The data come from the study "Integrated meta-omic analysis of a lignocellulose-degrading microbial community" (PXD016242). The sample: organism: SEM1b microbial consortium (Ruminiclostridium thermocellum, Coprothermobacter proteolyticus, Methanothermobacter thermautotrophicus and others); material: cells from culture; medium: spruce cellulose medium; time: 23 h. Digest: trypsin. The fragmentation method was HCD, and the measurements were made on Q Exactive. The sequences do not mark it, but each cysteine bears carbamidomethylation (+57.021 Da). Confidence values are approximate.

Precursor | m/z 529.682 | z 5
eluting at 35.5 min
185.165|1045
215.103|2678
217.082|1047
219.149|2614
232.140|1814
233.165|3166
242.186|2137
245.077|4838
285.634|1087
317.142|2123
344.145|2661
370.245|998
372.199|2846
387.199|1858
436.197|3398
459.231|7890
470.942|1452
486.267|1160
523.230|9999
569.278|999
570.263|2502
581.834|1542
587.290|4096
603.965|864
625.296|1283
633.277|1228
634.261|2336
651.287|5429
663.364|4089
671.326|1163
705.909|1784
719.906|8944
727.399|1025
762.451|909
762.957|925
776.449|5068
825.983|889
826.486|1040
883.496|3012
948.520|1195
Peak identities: int VD at 215.10 | int DE-28 at 217.08 | y2 at 232.14 | b2 at 242.19 | int DE at 245.08 | y6-18^2+ at 317.14 | int VDE at 344.15 | b3 at 370.25 | y4-64 at 372.20 | y4 at 436.20 | y5-64 at 459.23 | y5 at 523.23 | b10^2+ at 581.83 | y6-64 at 587.29 | y6-18 at 633.28 | y6-17 at 634.26 | y6 at 651.29 | b11^2+ at 663.36 | b12^2+ at 719.91 | b6 at 727.40 | b13^2+ at 776.45 | b14^2+ at 825.98 | b14^2+ iso1 at 826.49 | b15^2+ at 883.50
Possible identities:
#1 LKQELDKHGIYLIVDEVQSGM[Oxidation]GR | 99%
PTMs: oxidation on M21
Chemical formula: C115H190N32O37S
Theoretical neutral mass: 2643.3690 Da
Matched intensity: 77%
Bond coverage: 13 of 22
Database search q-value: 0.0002
Species: Coprothermobacter proteolyticus
Observed mass: 2643.374 Da
Order not fixed by the main ion series: L1-K2, E4-D6, K7-I10, E16-V17, G20-M21, G22-R23